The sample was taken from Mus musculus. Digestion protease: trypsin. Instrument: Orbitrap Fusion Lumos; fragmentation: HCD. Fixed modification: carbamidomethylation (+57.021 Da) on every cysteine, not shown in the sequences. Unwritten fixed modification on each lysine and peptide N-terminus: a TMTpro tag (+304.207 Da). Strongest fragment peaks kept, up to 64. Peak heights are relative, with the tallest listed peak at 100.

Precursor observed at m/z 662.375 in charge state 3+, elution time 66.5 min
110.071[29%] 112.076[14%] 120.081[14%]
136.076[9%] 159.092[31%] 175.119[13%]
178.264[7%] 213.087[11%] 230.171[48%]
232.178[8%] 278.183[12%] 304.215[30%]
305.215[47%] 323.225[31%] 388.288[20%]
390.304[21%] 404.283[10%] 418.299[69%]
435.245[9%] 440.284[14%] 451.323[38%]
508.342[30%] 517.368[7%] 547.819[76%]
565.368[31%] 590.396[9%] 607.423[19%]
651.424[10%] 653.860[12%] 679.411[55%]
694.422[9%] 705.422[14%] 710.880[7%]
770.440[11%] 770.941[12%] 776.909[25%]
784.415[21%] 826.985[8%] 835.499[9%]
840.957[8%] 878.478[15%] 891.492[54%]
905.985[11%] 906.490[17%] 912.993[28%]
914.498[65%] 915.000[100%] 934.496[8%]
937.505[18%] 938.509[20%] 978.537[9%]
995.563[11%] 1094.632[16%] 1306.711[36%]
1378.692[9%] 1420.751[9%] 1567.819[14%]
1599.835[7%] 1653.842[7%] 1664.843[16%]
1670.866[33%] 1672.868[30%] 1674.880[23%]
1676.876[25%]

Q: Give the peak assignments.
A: imm F 120.081, imm W 159.092, PD internal 213.087, y2 2+ 304.215, cleaved tag 305.215, a1 390.304, b1 418.299, y1 451.323, y6 2+ 547.819, b2 565.368, y2-NH3 590.396, y2 607.423, y8 2+ 653.860, b3 679.411, y3-NH3 705.422, y9 2+ 710.880, y10 2+ 784.415, b5 891.492, y5-NH3 978.537, y5 995.563, y6 1094.632, y8 1306.711, b9 1378.692, y9 1420.751, y10 1567.819

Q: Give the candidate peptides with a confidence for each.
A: LFNPDVSWDRK (99%)